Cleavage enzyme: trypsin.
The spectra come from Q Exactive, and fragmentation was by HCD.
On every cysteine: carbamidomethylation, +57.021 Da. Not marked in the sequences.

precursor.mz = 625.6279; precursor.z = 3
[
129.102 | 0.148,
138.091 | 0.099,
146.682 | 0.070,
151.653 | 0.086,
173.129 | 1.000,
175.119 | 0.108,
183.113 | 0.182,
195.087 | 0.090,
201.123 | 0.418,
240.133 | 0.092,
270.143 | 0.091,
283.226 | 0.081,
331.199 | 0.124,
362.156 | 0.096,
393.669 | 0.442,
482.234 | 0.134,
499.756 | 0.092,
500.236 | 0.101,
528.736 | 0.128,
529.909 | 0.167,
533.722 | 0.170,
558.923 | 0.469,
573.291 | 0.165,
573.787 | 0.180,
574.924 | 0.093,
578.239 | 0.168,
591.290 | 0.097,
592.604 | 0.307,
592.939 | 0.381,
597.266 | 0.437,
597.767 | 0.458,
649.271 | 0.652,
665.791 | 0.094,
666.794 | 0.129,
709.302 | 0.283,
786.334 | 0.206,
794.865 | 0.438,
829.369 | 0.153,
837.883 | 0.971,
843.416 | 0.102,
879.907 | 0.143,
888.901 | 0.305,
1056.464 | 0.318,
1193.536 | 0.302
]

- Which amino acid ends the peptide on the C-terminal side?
  Arginine, symbol R.

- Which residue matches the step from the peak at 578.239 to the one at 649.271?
  With a residue mass of 71.037, alanine (A) matches the gap of 71.032.

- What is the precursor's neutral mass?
  Multiplying (m/z − 1.00728) by 3 gives a neutral mass of 1873.862 Da.

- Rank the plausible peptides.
  VTSGLSHHGNVHAENCR (confidence 99%)

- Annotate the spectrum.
  173.129	a2
175.119	y1
183.113	b2-H2O
195.087	internal HG
201.123	b2
270.143	b3-H2O
362.156	internal SHH
393.669	y6^2
528.736	y9^2
529.909	y14^3
558.923	y15^3
578.239	y4
592.604	y16^3
592.939	y16^3 isotope
597.266	y10^2
597.767	y10^2 isotope
649.271	y5
665.791	y11^2
709.302	y12^2
786.334	y6
829.369	y15-NH3^2
837.883	y15^2
1056.464	y9
1193.536	y10